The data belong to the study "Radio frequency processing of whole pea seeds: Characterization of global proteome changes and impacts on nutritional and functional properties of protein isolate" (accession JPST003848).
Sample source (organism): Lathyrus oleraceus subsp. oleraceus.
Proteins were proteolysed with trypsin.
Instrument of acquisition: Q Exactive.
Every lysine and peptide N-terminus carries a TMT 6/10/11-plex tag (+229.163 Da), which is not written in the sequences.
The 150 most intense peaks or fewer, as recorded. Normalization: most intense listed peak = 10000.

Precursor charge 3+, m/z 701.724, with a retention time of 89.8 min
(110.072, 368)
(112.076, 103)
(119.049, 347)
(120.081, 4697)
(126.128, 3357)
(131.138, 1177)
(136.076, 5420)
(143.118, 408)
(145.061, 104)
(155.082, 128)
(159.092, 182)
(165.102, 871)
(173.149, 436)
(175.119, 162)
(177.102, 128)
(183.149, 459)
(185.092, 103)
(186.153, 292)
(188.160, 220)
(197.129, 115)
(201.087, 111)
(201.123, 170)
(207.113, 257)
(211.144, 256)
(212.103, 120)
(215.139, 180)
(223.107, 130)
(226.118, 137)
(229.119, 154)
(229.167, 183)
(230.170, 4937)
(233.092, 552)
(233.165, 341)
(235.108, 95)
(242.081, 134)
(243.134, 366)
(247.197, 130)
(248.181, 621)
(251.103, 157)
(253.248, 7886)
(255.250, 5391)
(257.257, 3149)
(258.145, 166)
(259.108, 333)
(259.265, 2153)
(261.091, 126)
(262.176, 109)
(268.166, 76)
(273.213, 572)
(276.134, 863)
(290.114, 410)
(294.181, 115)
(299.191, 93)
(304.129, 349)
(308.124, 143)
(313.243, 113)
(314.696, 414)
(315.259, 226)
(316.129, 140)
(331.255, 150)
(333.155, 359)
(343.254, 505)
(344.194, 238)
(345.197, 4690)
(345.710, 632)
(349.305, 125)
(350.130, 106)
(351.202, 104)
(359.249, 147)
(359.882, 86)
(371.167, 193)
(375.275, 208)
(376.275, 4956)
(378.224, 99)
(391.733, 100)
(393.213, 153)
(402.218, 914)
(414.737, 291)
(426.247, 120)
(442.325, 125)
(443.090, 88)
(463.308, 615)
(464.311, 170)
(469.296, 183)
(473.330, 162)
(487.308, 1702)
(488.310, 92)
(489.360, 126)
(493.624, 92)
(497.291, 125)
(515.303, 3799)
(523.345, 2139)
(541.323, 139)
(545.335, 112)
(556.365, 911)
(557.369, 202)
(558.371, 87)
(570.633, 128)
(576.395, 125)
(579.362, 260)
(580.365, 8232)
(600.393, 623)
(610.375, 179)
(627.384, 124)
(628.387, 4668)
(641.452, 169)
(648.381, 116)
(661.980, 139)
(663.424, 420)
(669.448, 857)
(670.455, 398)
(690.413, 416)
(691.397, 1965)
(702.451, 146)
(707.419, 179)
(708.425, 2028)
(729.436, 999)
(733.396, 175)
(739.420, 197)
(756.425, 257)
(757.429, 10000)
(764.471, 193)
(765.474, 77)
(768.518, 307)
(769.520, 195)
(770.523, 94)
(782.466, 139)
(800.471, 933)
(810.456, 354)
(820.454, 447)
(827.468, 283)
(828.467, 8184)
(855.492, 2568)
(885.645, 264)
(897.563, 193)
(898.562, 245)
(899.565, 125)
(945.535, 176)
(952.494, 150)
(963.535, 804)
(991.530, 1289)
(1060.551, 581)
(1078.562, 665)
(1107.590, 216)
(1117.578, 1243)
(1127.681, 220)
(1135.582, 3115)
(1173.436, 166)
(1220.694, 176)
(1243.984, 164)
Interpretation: N(+0.98)GILEAYSGIFQGFK
Estimated confidence: 0.99
Intensity explained: 69% | Observed mass: 2102.150 Da | Order not shown by the fragments: none
Explained peaks: b5 at 757.429 | y3 at 580.365 | b6 at 828.467 | imm. Y at 136.076 | y1 at 376.275 | tag ion at 230.170 | imm. F at 120.081 | b1 at 345.197 | b4 at 628.387 | b3 at 515.303 | reporter ion at 126.128 | b9 at 1135.582 | y5 at 855.492 | y2 at 523.345 | y4 at 708.425 | y4-NH3 at 691.397 | a3 at 487.308 | b7 at 991.530 | b9-H2O at 1117.578 | reporter ion at 131.138 | a5 at 729.436 | a6 at 800.471 | b2 at 402.218 | internal FQ at 276.134 | a7 at 963.535 | b8 at 1078.562 | a4 at 600.393 | b8-H2O at 1060.551 | internal YS-H2O at 233.092 | y4-H2O at 690.413 | internal YSG-H2O at 290.114 | internal LE at 243.134 | internal FQG at 333.155 | b6-H2O at 810.456 | internal AY-CO at 207.113 | a9 at 1107.590 | b5-H2O at 739.420 | internal LE-CO at 215.139 | b4-H2O at 610.375 | internal SGI at 258.145 | internal YS at 251.103 | y1-NH3 at 359.249 | internal YSG at 308.124 | internal YS-CO at 223.107 | b3-H2O at 497.291 | internal EA at 201.087 | y2²⁺ at 262.176 | internal SG at 145.061 | internal AY at 235.108 | a3+i at 488.310